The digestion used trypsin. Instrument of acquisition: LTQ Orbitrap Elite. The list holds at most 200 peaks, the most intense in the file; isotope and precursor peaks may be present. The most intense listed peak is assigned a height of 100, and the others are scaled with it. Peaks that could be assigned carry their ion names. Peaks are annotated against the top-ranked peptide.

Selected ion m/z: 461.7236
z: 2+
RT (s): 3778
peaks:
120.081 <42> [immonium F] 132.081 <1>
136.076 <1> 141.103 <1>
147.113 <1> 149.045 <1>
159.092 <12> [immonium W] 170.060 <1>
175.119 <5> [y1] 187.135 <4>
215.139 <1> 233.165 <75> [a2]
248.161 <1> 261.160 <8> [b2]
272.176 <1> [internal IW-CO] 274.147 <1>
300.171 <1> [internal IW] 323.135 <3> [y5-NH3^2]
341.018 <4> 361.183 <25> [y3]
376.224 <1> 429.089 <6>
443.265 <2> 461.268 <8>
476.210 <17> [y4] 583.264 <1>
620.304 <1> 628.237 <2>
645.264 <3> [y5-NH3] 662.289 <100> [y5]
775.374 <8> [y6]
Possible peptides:
1) FIWN(+0.98)GER (prob. 0.99)
Calculated mass: 921.4345 Da
Precursor mass error: -2.0 ppm
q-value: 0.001
Order not fixed by the main ion series: G5-E6